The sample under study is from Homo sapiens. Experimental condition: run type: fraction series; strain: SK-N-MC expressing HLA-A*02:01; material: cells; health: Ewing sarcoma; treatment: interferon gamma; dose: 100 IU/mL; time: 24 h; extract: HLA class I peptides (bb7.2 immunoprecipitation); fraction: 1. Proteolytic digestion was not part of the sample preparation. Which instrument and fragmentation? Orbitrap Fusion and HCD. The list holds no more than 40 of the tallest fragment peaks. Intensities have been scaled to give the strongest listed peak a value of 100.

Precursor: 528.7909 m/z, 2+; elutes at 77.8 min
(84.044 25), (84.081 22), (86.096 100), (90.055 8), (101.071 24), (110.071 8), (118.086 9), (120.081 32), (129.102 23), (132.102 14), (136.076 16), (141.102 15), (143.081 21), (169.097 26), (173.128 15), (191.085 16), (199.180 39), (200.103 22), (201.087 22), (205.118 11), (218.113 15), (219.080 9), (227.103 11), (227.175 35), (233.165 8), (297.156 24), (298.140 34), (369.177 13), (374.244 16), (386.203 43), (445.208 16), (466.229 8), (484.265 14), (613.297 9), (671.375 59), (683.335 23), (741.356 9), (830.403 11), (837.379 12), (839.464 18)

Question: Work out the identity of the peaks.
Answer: 90.055 is y1 +A | 218.113 is y2 +Q | 386.203 is y4 +PA | 683.335 is y7 +PAE | 830.403 is y8 +F | 227.175 is b2 +LI | 374.244 is b3 +F | 671.375 is b6 +PAE | 839.464 is b8 +PA | 200.103 is y2-H2O | 201.087 is y2-NH3 | 369.177 is y4-NH3 | 199.180 is a2 | 141.102 is internal PA-CO | 169.097 is internal PA | 227.103 is internal EP | 297.156 is internal PAQ | 298.140 is internal PAE | 445.208 is internal FPAE | 466.229 is internal PAEPA | 84.044 is imm. E-H2O | 86.096 is imm. L/I | 101.071 is imm. Q | 120.081 is imm. F

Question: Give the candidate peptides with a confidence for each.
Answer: LIFPAEPAQA (confidence 99%)

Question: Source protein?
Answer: Transcription factor p65 (RELA, Q04206), residues 7 to 16.

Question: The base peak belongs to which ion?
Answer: The peak at m/z 86.096 comes from imm. L/I, that is, the immonium ion of leucine or isoleucine.

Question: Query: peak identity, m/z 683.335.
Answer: What appears at m/z 683.335 is y7, namely the last 7 residues (PAEPAQA), charge 1+.